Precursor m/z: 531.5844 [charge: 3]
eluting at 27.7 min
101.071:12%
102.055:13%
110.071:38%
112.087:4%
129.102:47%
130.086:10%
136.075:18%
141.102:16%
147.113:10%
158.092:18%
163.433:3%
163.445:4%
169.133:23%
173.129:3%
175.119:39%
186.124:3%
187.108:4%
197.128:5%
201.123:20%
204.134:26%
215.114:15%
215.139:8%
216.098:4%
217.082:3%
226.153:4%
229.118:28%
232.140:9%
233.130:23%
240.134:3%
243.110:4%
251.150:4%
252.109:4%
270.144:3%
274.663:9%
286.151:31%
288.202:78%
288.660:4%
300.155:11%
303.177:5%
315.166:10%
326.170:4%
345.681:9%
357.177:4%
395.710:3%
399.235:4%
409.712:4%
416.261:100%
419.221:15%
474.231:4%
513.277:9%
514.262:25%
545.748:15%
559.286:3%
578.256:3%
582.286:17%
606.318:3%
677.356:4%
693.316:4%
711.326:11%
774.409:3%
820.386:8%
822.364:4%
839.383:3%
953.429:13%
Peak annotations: 101.07: imm(Q) | 102.06: imm(E) | 110.07: imm(H) | 129.10: y1-H2O | 130.09: y1-NH3 | 136.08: imm(Y) | 147.11: y1 | 186.12: y2-H2O | 187.11: y2-NH3 | 197.13: b2-CH4SO | 204.13: y2 | 233.13: a2 | 315.17: y3-NH3 | 326.17: b3-CH4SO | 419.22: y4 | 545.75: y9²⁺ | 582.29: y5 | 693.32: y6-H2O | 711.33: y6 | 822.36: y7-NH3 | 839.38: y7 | 953.43: y8
Matches:
- M[+15.9949]IELHNQEYSQGK - 99%
Chemical formula: C67H105N19O24S
Calculated monoisotopic mass: 1591.7301 Da
Error: +0.8 ppm
Share of listed intensity explained: 36%
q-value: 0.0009

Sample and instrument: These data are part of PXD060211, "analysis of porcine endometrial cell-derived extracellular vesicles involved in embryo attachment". In terms of species, the sample is from Sus scrofa domesticus. Recorded for this sample: strain: primary endometrial cells; material: extracellular vesicles from cell culture medium; medium: DMEM without fetal bovine serum. The proteins underwent trypsin digestion. The data come from Q Exactive.